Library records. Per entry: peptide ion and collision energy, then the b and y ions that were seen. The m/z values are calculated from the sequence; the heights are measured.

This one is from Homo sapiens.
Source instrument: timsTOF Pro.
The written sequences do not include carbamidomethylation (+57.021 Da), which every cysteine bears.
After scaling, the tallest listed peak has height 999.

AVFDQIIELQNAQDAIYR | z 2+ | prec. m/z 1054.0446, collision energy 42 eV
338.182: 812 y2
433.208: 663 b4
451.266: 999 y3
522.303: 383 y4
561.267: 663 b5
637.330: 850 y5
674.351: 859 b6
765.389: 458 y6
787.435: 532 b7
836.426: 598 y7
916.477: 915 b8
950.469: 93 y8
1029.562: 299 b9
1078.528: 541 y9
1157.620: 215 b10
1191.612: 420 y10
1320.654: 233 y11
1342.700: 541 b12
1433.738: 233 y12

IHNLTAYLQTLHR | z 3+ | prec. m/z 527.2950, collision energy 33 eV
251.150: 813 b2
312.178: 999 y2
526.310: 911 y4
650.362: 519 b6
654.368: 774 y5
767.452: 578 y6
813.425: 911 b7
1001.553: 284 y8

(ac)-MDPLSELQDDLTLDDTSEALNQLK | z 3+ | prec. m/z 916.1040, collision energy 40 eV
260.197: 904 y2
289.085: 723 b2
386.138: 853 b3
388.255: 706 y3
499.222: 646 b4
502.298: 327 y4
586.254: 999 b5
615.382: 706 y5
686.420: 560 y6
715.297: 534 b6
815.462: 396 y7
828.381: 749 b7
902.494: 801 y8
956.439: 172 b8
959.966: 689 y17 2+
1003.542: 77 y9
1016.508: 784 y18 2+
1081.029: 448 y19 2+
1124.545: 784 y20 2+
1233.596: 663 y11
1346.680: 655 y12

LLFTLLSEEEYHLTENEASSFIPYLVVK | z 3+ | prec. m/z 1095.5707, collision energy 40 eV
475.292: 635 b4
718.450: 999 y6
733.898: 635 y13 2+
788.492: 432 b7
831.534: 250 y7
845.440: 749 b14 2+
966.983: 196 b16 2+
978.602: 412 y8
1031.504: 695 b17 2+
1046.577: 283 b9
1065.634: 486 y9
1110.539: 128 b19 2+
1120.068: 452 y19 2+
1152.666: 331 y10
1223.703: 304 y11
1349.168: 574 y23 2+

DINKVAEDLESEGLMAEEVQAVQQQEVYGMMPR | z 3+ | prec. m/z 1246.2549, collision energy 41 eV
272.172: 410 y2
403.212: 999 y3
534.253: 397 y4
570.325: 64 b5
591.274: 160 y5
641.362: 340 b6
683.816: 628 y11 2+
754.337: 352 y6
770.404: 577 b7
832.898: 384 y14 2+
853.406: 224 y7
922.933: 410 b17 2+
1011.475: 391 y17 2+
1127.558: 506 b10
1136.536: 570 b21 2+
1186.070: 288 b22 2+
1197.566: 474 y21 2+
1314.129: 346 b24 2+
1366.624: 186 y11

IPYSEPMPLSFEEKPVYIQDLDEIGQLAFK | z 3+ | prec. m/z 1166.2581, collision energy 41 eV
294.181: 500 y2
590.282: 592 b5
687.335: 999 b6
776.466: 527 y7
873.426: 555 b15 2+
1489.790: 749 y13
1652.853: 83 y14

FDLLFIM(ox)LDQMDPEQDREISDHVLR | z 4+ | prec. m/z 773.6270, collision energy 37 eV
263.103: 198 b2
320.182: 206 y5 2+
376.187: 650 b3
489.271: 579 b4
524.330: 753 y4
562.812: 983 y9 2+
636.339: 373 b5
684.355: 999 y11 2+
726.389: 650 y6
748.876: 809 y12 2+
749.423: 476 b6
797.403: 650 y13 2+
854.916: 698 y14 2+
920.436: 849 y15 2+
984.466: 555 y16 2+
1172.039: 714 y19 2+
1302.115: 381 y21 2+

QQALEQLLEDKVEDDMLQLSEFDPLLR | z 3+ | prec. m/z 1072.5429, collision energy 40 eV
498.340: 426 y4
613.367: 176 y5
698.378: 518 b12 2+
760.435: 611 y6
877.926: 999 b15 2+
889.478: 796 y7
976.510: 342 y8
999.988: 796 b17 2+
1064.017: 83 b18 2+
1089.594: 564 y9
1120.559: 694 b19 2+
1259.641: 897 y21 2+
1444.734: 574 y24 2+

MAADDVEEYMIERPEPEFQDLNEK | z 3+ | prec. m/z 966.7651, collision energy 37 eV
389.149: 959 b4
504.176: 967 b5
603.244: 692 b6
751.368: 401 y12 2+
777.334: 747 b13 2+
815.889: 787 y13 2+
861.329: 362 b8
872.431: 755 y14 2+
937.951: 999 y15 2+
1019.483: 433 y16 2+
1022.479: 480 y8
1024.393: 464 b9
1076.964: 771 b18 2+
1084.004: 692 y17 2+
1119.532: 559 y9
1148.526: 967 y18 2+
1255.573: 480 y20 2+
1313.087: 732 y21 2+
1345.627: 378 y11
1348.605: 582 y22 2+
1384.124: 519 y23 2+
1553.661: 173 b13

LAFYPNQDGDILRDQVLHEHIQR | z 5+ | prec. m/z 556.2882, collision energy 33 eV
332.197: 876 b3
410.215: 999 y6 2+
416.262: 639 y3
495.260: 421 b4
553.320: 806 y4
682.363: 675 y5
819.422: 333 y6
914.992: 648 y15 2+
932.506: 219 y7

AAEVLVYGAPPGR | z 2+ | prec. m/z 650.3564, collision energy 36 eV
272.124: 440 b3
371.193: 447 b4
426.246: 716 y4
484.277: 253 b5
497.283: 395 y5
554.305: 649 y6
583.345: 611 b6
717.368: 388 y7
746.408: 552 b7
816.436: 999 y8
929.520: 425 y9

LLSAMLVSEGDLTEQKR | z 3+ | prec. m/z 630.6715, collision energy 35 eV
560.315: 571 y4
581.789: 480 y10 2+
631.323: 746 y11 2+
661.363: 558 y5
774.447: 629 y6
832.420: 999 y15 2+
889.474: 772 y7
946.495: 551 y8
1075.538: 169 y9
1116.561: 78 b11
1162.570: 331 y10
1261.638: 214 y11

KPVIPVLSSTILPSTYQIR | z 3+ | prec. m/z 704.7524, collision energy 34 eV
432.732: 825 y7 2+
489.274: 874 y8 2+
568.358: 999 b11 2+
634.429: 270 b6
680.373: 62 y5
834.545: 416 b8
864.457: 500 y7
977.541: 270 y8
1135.708: 278 b11

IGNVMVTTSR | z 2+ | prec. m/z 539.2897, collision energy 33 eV
285.156: 413 b3
464.246: 676 y4
563.315: 999 y5
694.355: 557 y6
793.424: 640 y7
907.467: 490 y8
964.488: 389 y9